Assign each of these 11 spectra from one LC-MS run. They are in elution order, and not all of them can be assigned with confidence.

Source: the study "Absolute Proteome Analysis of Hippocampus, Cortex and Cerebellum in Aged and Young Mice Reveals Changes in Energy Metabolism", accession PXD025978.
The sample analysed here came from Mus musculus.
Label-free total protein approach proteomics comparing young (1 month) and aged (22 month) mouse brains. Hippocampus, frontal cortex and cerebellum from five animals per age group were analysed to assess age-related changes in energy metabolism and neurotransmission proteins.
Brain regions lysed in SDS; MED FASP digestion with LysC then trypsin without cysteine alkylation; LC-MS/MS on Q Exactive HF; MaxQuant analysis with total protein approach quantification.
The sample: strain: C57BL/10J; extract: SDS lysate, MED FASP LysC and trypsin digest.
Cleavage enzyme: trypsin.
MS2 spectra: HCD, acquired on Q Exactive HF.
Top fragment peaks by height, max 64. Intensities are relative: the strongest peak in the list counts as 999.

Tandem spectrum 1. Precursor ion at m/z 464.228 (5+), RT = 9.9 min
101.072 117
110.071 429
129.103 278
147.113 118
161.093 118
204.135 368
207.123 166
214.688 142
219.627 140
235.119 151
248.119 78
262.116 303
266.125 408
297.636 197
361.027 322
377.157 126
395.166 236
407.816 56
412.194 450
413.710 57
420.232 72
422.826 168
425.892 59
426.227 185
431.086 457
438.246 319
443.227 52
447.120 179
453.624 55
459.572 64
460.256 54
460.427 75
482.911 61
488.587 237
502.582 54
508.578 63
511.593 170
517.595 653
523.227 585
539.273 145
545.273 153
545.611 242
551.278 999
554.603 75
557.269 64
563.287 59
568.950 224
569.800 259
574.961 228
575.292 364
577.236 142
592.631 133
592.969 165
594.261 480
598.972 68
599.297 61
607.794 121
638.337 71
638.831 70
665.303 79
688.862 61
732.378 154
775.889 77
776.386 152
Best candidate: HQEQAATSSTHHRGGHGVPHGK as its M+1 isotope (99%)
Modifications: none | Explained intensity: 67%
Fragment assignments: 101.072 Imm-Q; 110.071 Imm-H; 129.103 y(1)-H2O; 147.113 y(1); 204.135 y(2); 207.123 PH-CO internal; 219.627 y(4)++; 235.119 PH internal; 248.119 b(2)-H2O; 262.116 b(4)++; 266.125 b(2); 297.636 b(5)++; 377.157 b(3)-H2O; 395.166 b(3); 425.892 y(12)+++; 426.227 y(12)+++ isotope; 438.246 y(4); 459.572 y(13)+++; 460.427 parent-H2O^5; 488.587 y(14)+++; 517.595 y(15)+++; 523.227 b(4); 551.278 y(16)+++; 569.800 y(11)++; 574.961 y(17)+++; 575.292 y(17)+++ isotope; 577.236 b(5)-NH3; 594.261 b(5); 638.337 y(12)++; 665.303 b(6); 688.862 y(13)++; 732.378 y(14)++; 775.889 y(15)++; 776.386 y(15)++ isotope

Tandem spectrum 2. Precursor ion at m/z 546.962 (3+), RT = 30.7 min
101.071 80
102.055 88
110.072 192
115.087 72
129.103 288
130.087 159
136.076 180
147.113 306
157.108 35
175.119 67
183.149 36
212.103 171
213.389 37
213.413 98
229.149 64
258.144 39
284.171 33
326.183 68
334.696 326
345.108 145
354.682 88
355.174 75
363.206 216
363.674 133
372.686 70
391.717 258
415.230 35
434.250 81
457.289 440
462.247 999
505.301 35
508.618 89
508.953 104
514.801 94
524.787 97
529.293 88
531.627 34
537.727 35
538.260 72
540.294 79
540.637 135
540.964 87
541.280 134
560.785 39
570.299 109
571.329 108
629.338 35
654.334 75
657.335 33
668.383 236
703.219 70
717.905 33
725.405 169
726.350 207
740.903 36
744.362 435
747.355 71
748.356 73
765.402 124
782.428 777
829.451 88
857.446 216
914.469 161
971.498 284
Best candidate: N(deam)GRIQSSIGGPNPGRK (98%)
Modifications: deamidation on N1 | Explained intensity: 62%
Fragment assignments: 101.071 Imm-Q; 129.103 y(1)-H2O; 130.087 y(1)-NH3; 147.113 y(1); 212.103 PN internal; 229.149 y(4)++; 258.144 SIG internal; 326.183 y(6)-NH3++; 334.696 y(6)++; 363.206 y(7)++; 372.686 b(7)++; 391.717 y(8)++; 457.289 y(4); 508.618 y(15)+++; 508.953 y(15)+++ isotope; 541.280 parent-NH3+++; 570.299 b(5); 571.329 y(5); 629.338 a(6); 657.335 b(6); 668.383 y(6); 725.405 y(7); 726.350 b(7)-H2O; 744.362 b(7); 765.402 y(8)-NH3; 782.428 y(8); 829.451 a(8); 857.446 b(8); 914.469 b(9); 971.498 b(10)

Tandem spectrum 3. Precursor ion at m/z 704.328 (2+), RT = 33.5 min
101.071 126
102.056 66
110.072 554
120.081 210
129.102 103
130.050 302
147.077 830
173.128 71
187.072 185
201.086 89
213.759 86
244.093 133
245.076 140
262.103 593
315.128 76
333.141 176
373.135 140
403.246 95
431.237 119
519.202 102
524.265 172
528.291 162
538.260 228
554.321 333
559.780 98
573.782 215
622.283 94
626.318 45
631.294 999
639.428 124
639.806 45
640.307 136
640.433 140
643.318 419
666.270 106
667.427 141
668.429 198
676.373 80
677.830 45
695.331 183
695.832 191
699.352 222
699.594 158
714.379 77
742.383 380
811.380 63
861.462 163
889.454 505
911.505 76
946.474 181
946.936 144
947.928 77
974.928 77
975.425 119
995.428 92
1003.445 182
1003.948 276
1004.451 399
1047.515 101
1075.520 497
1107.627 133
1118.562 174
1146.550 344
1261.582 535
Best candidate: RKQN(deam)DVFGEADQ (90%)
Modifications: deamidation on N4 | Explained intensity: 65%
Fragment assignments: 101.071 Imm-Q; 102.056 Imm-E; 120.081 Imm-F; 130.050 y(1)-NH3; 147.077 y(1); 187.072 GE internal; 201.086 EA internal; 244.093 y(2)-H2O; 245.076 y(2)-NH3; 262.103 y(2); 315.128 y(3)-H2O; 333.141 y(3); 373.135 GEAD internal; 519.202 y(5); 528.291 b(4); 538.260 b(9)++; 573.782 b(10)++; 622.283 b(11)-H2O++; 631.294 b(11)++; 643.318 b(5); 666.270 y(6); 695.331 parent-H2O++; 695.832 parent-H2O++ isotope; 742.383 b(6); 861.462 a(7); 889.454 b(7); 946.474 b(8); 1047.515 a(9); 1075.520 b(9); 1118.562 a(10); 1146.550 b(10); 1261.582 b(11)

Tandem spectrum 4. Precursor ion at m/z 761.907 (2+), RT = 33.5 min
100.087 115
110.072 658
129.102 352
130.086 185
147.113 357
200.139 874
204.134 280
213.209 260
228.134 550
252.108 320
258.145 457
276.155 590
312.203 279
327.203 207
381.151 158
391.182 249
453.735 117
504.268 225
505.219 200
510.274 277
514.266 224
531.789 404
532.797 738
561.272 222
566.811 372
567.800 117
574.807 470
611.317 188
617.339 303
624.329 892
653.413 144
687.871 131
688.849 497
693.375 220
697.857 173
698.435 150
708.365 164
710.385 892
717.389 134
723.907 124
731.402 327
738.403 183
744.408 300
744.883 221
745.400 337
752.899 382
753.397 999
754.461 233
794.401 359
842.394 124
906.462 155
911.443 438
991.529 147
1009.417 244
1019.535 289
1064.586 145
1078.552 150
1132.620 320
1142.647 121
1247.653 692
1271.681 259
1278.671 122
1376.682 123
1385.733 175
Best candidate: HNEIRQQILDEK (99%)
Modifications: none | Explained intensity: 50%
Fragment assignments: 110.072 Imm-H; 129.102 y(1)-H2O; 130.086 y(1)-NH3; 147.113 y(1); 252.108 b(2); 258.145 y(2)-H2O; 276.155 y(2); 381.151 b(3); 391.182 y(3); 453.735 b(7)++; 504.268 y(4); 510.274 b(8)++; 566.811 b(9)++; 617.339 y(5); 624.329 b(10)++; 688.849 b(11)++; 693.375 y(11)++; 745.400 y(6); 752.899 parent-H2O++; 753.397 parent-NH3++; 906.462 b(7); 1019.535 b(8); 1132.620 b(9); 1142.647 y(9); 1247.653 b(10); 1271.681 y(10); 1376.682 b(11); 1385.733 y(11)

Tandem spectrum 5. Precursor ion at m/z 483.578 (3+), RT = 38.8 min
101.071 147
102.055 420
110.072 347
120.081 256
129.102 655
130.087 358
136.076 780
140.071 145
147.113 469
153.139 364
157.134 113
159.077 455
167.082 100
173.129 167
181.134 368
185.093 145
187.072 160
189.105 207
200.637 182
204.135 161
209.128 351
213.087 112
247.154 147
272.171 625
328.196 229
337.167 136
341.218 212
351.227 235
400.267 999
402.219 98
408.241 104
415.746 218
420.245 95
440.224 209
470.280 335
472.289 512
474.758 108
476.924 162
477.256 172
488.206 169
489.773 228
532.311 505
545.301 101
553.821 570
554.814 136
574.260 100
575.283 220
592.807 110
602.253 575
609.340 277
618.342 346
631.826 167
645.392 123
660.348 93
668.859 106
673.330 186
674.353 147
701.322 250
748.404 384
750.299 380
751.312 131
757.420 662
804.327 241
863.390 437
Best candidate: SREN(deam)GGVCIAQSVK (85%); else another sequence or form (15%)
Modifications: deamidation on N4 | Explained intensity: 26%
Fragment assignments: 101.071 Imm-Q; 102.055 Imm-E; 129.102 y(1)-H2O; 130.087 y(1)-NH3; 147.113 y(1); 488.206 b(4); 532.311 y(5); 574.260 a(6); 602.253 b(6); 645.392 y(6); 673.330 a(7); 701.322 b(7); 748.404 y(7); 804.327 b(8)

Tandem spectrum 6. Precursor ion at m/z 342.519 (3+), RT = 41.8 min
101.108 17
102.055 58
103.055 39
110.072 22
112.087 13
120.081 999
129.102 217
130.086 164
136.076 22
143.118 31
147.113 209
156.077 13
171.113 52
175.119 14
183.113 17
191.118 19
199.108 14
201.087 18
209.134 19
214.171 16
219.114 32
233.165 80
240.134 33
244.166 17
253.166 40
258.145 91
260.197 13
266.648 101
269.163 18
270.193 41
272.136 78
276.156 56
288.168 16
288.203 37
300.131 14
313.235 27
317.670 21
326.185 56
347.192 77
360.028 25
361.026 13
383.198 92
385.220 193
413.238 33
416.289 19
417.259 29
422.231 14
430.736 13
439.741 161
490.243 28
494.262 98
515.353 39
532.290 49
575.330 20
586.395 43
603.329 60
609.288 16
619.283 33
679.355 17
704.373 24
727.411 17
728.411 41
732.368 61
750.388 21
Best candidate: FIRN(deam)FAEK (99%)
Modifications: deamidation on N4 | Explained intensity: 75%
Fragment assignments: 101.108 Imm-K; 102.055 Imm-E; 112.087 Imm-R-NH3; 120.081 Imm-F; 129.102 y(1)-H2O; 130.086 y(1)-NH3; 147.113 y(1); 191.118 FA-CO internal; 201.087 AE internal; 209.134 b(3)++; 219.114 FA internal; 233.165 a(2); 258.145 y(2)-H2O; 266.648 b(4)++; 270.193 IR internal; 272.136 RN(deam) internal; 276.156 y(2); 347.192 y(3); 383.198 y(6)++; 385.220 IRN(deam) internal; 417.259 b(3); 430.736 y(7)-H2O++; 439.741 y(7)++; 490.243 RN(deam)FA internal; 494.262 y(4); 532.290 b(4); 609.288 y(5); 679.355 b(5); 750.388 b(6)

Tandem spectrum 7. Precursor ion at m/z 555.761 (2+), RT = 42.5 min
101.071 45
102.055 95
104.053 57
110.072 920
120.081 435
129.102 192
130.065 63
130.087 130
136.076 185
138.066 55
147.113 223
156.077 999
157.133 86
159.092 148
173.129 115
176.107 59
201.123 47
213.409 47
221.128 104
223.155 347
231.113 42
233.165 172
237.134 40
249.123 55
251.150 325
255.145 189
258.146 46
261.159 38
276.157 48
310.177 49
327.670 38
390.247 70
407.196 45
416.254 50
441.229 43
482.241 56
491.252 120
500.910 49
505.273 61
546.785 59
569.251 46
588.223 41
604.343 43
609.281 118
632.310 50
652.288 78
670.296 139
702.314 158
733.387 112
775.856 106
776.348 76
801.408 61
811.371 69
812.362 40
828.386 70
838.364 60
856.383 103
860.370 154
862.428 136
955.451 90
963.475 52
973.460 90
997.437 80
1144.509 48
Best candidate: HLCTNTWVH (99%)
Modifications: none | Explained intensity: 49%
Fragment assignments: 110.072 Imm-H; 138.066 y(1)-H2O; 156.077 y(1); 159.092 Imm-W; 223.155 a(2); 237.134 y(2)-H2O; 251.150 b(2); 255.145 y(2); 441.229 y(3); 569.251 b(5); 652.288 b(6)-H2O; 670.296 b(6); 828.386 a(7); 838.364 b(7)-H2O; 856.383 b(7); 860.370 y(7); 955.451 b(8); 973.460 y(8)

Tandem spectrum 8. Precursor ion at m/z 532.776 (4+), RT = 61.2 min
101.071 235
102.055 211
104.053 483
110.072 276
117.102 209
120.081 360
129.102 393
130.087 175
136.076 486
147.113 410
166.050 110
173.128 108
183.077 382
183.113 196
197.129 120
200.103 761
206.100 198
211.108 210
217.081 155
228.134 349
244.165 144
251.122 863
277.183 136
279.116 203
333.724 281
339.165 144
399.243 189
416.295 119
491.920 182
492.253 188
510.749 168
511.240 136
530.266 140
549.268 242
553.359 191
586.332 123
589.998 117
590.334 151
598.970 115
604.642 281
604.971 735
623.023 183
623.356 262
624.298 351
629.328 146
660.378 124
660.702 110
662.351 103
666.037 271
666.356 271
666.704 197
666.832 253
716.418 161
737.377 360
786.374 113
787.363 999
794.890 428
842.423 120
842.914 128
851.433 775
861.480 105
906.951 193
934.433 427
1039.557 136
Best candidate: AQVQLDSD(-h2o)HLEEDIHRLK (55%); else AQVQLDS(-h2o)DHLEEDIHRLK (15%); else AQVQLDSDHLEED(-h2o)IHRLK (10%); else another sequence or form (20%)
Fragment assignments for the first candidate: 101.071 Imm-Q; 102.055 Imm-E; 110.072 Imm-H; 129.102 y(1)-H2O; 130.087 y(1)-NH3; 147.113 y(1); 183.077 b(2)-NH3; 200.103 b(2); 277.183 y(4)++; 333.724 y(5)++; 416.295 y(3); 491.920 y(12)+++; 492.253 y(12)+++ isotope; 530.266 y(13)+++; 553.359 y(4); 737.377 y(12)++; 786.374 y(13)-NH3++; 794.890 y(13)++; 842.423 y(14)-H2O++; 842.914 y(14)-NH3++; 851.433 y(14)++; 906.951 y(15)-NH3++; 1039.557 y(8)

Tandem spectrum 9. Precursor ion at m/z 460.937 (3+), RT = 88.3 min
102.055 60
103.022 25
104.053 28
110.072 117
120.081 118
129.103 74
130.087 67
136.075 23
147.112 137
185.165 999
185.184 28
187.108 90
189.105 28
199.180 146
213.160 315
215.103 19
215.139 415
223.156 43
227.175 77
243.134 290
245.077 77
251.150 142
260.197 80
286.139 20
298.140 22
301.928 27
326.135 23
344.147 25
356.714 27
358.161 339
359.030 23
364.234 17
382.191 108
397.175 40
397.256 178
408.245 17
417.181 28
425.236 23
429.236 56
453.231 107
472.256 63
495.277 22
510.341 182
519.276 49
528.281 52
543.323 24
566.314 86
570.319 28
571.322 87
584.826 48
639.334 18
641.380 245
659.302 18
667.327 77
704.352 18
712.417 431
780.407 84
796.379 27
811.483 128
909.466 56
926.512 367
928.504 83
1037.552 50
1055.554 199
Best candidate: VILEDVAMLHIK (99%)
Modifications: none | Explained intensity: 85%
Fragment assignments: 102.055 Imm-E; 104.053 Imm-M; 110.072 Imm-H; 129.103 y(1)-H2O; 130.087 y(1)-NH3; 147.112 y(1); 185.165 a(2); 187.108 DV-CO internal; 199.180 IL-CO internal; 213.160 b(2); 215.103 DV internal; 215.139 LE-CO internal; 223.156 LH-CO internal; 227.175 IL internal; 243.134 LE internal; 245.077 ED internal; 251.150 LH internal; 260.197 y(2); 286.139 DVA internal; 326.135 EDV-H2O internal; 344.147 EDV internal; 356.714 y(6)++; 358.161 LED internal; 364.234 LHI internal; 382.191 MLH internal; 397.256 y(3); 417.181 DVAM internal; 453.231 AMLH internal; 495.277 MLHI internal; 510.341 y(4); 519.276 y(9)-H2O++; 528.281 y(9)++; 570.319 b(5); 584.826 y(10)++; 641.380 y(5); 712.417 y(6); 811.483 y(7); 926.512 y(8); 1037.552 y(9)-H2O; 1055.554 y(9)

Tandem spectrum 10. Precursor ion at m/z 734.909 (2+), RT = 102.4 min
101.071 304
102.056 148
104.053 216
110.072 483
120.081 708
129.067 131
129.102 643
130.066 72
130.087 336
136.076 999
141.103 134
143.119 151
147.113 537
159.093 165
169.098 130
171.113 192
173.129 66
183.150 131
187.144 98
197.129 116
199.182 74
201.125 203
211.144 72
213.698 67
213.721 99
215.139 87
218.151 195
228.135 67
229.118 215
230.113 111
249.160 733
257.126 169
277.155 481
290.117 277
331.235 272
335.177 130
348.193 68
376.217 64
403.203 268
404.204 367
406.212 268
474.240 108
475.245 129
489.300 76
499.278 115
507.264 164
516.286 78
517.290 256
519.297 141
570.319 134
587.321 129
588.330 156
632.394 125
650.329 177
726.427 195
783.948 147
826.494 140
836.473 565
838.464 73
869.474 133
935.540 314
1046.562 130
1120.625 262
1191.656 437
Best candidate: LYAGQVGFLIAGMK as its M+1 isotope (99%)
Modifications: none | Explained intensity: 54%
Fragment assignments: 101.071 Imm-Q; 104.053 Imm-M; 120.081 Imm-F; 129.067 AG internal; 129.102 y(1)-H2O; 130.087 y(1)-NH3; 136.076 Imm-Y; 147.113 y(1); 228.135 QV internal; 249.160 a(2); 257.126 AGQ internal; 277.155 b(2); 335.177 y(3); 348.193 b(3); 406.212 y(4); 519.297 y(5); 836.473 y(8); 935.540 y(9); 1046.562 y(10)-NH3; 1120.625 y(11); 1191.656 y(12)

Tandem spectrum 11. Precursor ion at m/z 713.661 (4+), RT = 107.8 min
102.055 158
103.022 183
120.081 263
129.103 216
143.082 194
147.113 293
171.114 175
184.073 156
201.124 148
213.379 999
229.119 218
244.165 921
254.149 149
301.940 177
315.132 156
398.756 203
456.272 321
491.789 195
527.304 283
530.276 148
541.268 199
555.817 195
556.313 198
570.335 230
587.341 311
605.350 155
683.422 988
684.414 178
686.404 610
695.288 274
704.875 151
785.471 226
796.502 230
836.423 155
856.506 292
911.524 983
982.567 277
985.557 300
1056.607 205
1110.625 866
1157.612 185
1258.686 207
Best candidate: (carb)-VVRTALLDAAGVASLLTTAEAVVTEIPK (85%); else another sequence or form (15%)
Modifications: carbamylation on the N-terminus | Explained intensity: 75%
Fragment assignments: 102.055 Imm-E; 129.103 y(1)-H2O; 143.082 b(1); 147.113 y(1); 171.114 VA internal; 201.124 SL internal; 229.119 LD internal; 244.165 y(2); 315.132 DAAG internal; 398.756 b(7)++; 456.272 b(8)++; 491.789 b(9)++; 527.304 b(10)++; 555.817 b(11)++; 556.313 b(11)++ isotope; 570.335 b(5); 587.341 y(5); 605.350 b(12)++; 683.422 b(6); 686.404 y(6); 785.471 y(7); 796.502 b(7); 856.506 y(8); 911.524 b(8); 982.567 b(9); 985.557 y(9); 1056.607 y(10); 1110.625 b(11); 1258.686 y(12)